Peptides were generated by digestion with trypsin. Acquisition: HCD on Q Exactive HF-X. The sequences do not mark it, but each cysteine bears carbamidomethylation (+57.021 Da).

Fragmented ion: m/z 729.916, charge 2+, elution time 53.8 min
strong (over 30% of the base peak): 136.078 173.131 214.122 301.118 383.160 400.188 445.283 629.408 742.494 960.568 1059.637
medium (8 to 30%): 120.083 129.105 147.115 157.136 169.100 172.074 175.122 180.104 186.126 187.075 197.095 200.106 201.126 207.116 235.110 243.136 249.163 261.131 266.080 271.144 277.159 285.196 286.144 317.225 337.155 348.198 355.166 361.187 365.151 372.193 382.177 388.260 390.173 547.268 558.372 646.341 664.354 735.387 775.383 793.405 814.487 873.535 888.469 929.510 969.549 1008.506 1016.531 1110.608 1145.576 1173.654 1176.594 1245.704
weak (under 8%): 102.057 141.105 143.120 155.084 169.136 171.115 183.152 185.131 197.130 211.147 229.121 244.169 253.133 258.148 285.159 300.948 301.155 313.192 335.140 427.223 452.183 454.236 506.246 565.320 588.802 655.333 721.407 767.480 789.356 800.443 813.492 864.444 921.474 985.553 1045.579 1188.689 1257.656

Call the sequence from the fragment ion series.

Charge 2+ and m/z 729.916 put the neutral mass of the precursor at 1457.817 Da.

y series, read from the C-terminus, starting from water plus a proton (19.018):
y1 147.115: +128.097 = K
y3 317.225: +170.110 = tentatively A + V, or G + L/I, order unknown
y4 388.260: +71.035 = A
y5 445.283: +57.023 = G
y6 558.372: +113.089 = L/I
y7 629.408: +71.036 = A
y8 742.494: +113.086 = L/I
y9 873.535: +131.041 = M
y10 960.568: +87.033 = S
y11 1059.637: +99.069 = V
y12 1188.689: +129.052 = E
y13 1245.704: +57.015 = G
Delta (MH+ - last y): 213.12 = tentatively G + R, or N + V, order unknown

b series, N-terminal residue first, counted from a proton (1.007):
b2 214.122: +213.115 = tentatively G + R, or N + V, order unknown
b3 271.144: +57.022 = G
b4 400.188: +129.044 = E

Reading, N- to C-terminus: [213.115]GEVSMLALGA[170.110]K (unresolved stretches are given as masses). Leu and Ile weigh the same, so both are written L.

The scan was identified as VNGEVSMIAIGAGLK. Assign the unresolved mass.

- VN: calculated 213.111, observed 213.115
- GL: calculated 170.106, observed 170.110
Total: 1457.791 Da calculated, 1457.817 Da from the precursor.

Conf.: near certain, 99%
Annotation: imm. E = 102.057, y(1)-H2O = 129.105, internal-IG-CO = 143.120, y(1) = 147.115, internal-IA-CO = 157.136, internal-IG = 171.115, internal-NG = 172.074, internal-IA = 185.131, a(2) = 186.126, internal-GE = 187.075, b(2)-NH3 = 197.095, internal-EV-CO = 201.126, b(2) = 214.122, internal-EV = 229.121, b(3)-H2O = 253.133, b(3) = 271.144, internal-GEV = 286.144, internal-NGE = 301.118, y(3) = 317.225, a(4) = 372.193, b(4)-H2O = 382.177, b(4)-NH3 = 383.160, y(4) = 388.260, b(4) = 400.188, y(5) = 445.283, y(6) = 558.372, y(7) = 629.408, precursor-NH3²⁺ = 721.407, y(8) = 742.494, y(9) = 873.535, y(10) = 960.568, y(11) = 1059.637, y(12) = 1188.689, y(13) = 1245.704
Apparently also in the isolation window: AGAIEQLEVWGER (2+), giving y(1) = 175.122, b(3) = 200.106, b(4) = 313.192, y(3) = 361.187, y(4) = 547.268, y(5) = 646.341, y(6) = 775.383, y(7) = 888.469, y(8) = 1016.531, y(9) = 1145.576